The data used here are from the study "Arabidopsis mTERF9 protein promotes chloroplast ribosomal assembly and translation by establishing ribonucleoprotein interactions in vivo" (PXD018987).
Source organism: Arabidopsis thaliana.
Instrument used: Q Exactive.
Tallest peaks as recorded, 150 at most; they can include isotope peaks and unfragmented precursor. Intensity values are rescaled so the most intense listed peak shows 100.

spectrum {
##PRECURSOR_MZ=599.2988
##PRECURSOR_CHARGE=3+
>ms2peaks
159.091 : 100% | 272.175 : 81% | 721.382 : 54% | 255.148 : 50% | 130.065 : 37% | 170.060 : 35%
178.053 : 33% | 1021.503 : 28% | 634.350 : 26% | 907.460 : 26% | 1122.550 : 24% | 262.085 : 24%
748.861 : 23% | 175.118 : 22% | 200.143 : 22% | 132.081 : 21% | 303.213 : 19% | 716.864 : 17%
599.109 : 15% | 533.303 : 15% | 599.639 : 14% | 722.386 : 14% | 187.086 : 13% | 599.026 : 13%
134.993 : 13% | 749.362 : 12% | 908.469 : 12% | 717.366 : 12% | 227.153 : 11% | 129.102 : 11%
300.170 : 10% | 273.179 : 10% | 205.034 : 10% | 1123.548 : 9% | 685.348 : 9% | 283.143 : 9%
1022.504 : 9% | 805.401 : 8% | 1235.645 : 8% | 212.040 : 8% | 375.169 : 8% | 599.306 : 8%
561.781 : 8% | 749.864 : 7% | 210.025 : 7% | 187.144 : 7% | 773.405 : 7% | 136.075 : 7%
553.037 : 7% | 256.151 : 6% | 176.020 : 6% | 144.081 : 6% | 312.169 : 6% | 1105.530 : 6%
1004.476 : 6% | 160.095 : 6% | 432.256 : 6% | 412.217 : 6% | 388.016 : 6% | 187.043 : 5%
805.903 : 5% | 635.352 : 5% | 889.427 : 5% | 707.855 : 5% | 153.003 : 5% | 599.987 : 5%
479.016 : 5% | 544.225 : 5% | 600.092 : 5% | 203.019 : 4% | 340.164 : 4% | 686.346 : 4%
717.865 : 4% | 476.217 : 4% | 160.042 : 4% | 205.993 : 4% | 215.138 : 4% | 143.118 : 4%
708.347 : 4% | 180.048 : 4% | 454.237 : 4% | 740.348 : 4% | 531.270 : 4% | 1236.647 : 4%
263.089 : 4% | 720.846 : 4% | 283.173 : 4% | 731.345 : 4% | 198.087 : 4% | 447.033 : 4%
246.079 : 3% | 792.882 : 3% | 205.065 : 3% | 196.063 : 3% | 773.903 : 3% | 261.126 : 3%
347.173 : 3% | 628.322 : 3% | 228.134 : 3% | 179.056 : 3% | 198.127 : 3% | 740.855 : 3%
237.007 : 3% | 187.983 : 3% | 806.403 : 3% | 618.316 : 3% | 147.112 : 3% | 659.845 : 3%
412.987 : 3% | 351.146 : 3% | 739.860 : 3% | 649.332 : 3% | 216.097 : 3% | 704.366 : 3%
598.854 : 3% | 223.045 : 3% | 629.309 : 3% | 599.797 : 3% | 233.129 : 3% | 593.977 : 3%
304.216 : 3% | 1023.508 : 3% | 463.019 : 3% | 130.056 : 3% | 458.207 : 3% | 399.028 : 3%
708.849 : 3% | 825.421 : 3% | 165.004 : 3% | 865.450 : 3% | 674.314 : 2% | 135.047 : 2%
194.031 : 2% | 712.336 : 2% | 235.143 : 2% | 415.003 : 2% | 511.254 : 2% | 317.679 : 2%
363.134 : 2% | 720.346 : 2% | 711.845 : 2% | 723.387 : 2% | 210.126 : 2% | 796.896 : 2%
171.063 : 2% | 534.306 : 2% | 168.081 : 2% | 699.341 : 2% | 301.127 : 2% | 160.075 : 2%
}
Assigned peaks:
* 159.091 = Imm-W
* 160.095 = Imm-W isotope
* 175.118 = y1
* 187.144 = int(LT-CO)
* 198.087 = int(TN-H2O)
* 205.065 = int(GM(ox))
* 215.138 = int(LT)
* 216.097 = int(TN)
* 228.134 = int(LGG)
* 233.129 = int(M(ox)L-CO)
* 261.126 = int(M(ox)L)
* 262.085 = int(GGM(ox))
* 263.089 = int(GGM(ox)) isotope
* 272.175 = a2
* 273.179 = a2 isotope
* 300.170 = b2
* 301.127 = int(NW)
* 303.213 = y2
* 304.216 = y2 isotope
* 317.679 = y5 2+
* 375.169 = int(WST)
* 432.256 = y3
* 454.237 = y7 2+
* 476.217 = int(M(ox)LTN)
* 511.254 = y8 2+
* 533.303 = y4
* 534.306 = y4 isotope
* 561.781 = y9 2+
* 599.306 = parent 3+
* 599.639 = parent 3+ isotope
* 618.316 = y10 2+
* 634.350 = y5
* 635.352 = y5 isotope
* 716.864 = y13-CH4SO 2+
* 717.366 = y13-CH4SO 2+ isotope
* 717.865 = y13-CH4SO 2+ 2nd isotope
* 720.346 = y12 2+
* 720.846 = y12 2+ isotope
* 721.382 = y6
* 722.386 = y6 isotope
* 723.387 = y6 2nd isotope
* 739.860 = y13-H2O 2+
* 740.348 = y13-NH3 2+
* 740.855 = y13-NH3 2+ isotope
* 748.861 = y13 2+
* 749.362 = y13 2+ isotope
* 749.864 = y13 2+ 2nd isotope
* 773.405 = y14-CH4SO 2+
* 773.903 = y14-CH4SO 2+ isotope
* 796.896 = y14-NH3 2+
* 805.401 = y14 2+
* 805.903 = y14 2+ isotope
* 806.403 = y14 2+ 2nd isotope
* 825.421 = b8-CH4SO
* 889.427 = b8
* 907.460 = y7
* 908.469 = y7 isotope
* 1004.476 = y8-NH3
* 1021.503 = y8
* 1022.504 = y8 isotope
* 1023.508 = y8 2nd isotope
* 1105.530 = y9-NH3
* 1122.550 = y9
* 1123.548 = y9 isotope
* 1235.645 = y10
* 1236.647 = y10 isotope
Possible sequences: {"WLGGM(ox)LTNWSTTEKR": "99%"}
Monoisotopic mass: 1794.8723 Da | Mass error: +1.3 ppm | Share of listed intensity explained: 57% | From protein: Small ribosomal subunit protein uS2c (rps2, P56797) | Organism: Arabidopsis thaliana | Residues the ladder does not order: G4-M5